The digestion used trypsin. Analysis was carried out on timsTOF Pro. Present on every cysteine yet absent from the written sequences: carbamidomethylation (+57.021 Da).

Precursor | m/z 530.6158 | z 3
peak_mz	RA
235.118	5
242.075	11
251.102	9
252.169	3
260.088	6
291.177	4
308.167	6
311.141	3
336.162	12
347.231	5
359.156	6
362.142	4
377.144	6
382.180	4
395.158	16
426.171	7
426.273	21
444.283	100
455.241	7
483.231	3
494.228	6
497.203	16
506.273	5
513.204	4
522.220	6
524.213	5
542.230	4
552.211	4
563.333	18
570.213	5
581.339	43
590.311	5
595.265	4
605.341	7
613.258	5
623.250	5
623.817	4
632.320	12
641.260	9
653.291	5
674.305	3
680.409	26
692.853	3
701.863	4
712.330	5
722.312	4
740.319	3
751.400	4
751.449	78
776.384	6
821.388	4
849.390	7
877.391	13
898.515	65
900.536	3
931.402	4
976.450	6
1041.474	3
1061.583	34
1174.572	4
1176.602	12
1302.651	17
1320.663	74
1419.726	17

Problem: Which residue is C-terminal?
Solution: Lysine, i.e. K.

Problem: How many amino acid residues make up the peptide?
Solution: The peptide is 15 residues long.

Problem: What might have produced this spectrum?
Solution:
#1 GLVGSDYFAVHPTVK - 99%

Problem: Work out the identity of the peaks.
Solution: 235.12 -> internal HP, 242.08 -> internal GSD-H2O, 252.17 -> b3-H2O, 260.09 -> internal GSD, 291.18 -> y5++, 311.14 -> internal YF, 347.23 -> y3, 359.16 -> internal VGSD, 382.18 -> internal YFA, 426.27 -> y4-H2O, 444.28 -> y4, 455.24 -> internal FAVH, 497.20 -> internal DYFA, 563.33 -> y5-H2O, 581.34 -> y5, 623.82 -> y11-NH3++, 632.32 -> y11++, 674.31 -> b7-H2O, 680.41 -> y6, 701.86 -> y13-NH3++, 751.45 -> y7, 821.39 -> b8-H2O, 898.52 -> y8, 1061.58 -> y9, 1176.60 -> y10, 1302.65 -> y12-H2O, 1320.66 -> y12, 1419.73 -> y13

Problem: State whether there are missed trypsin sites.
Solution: No.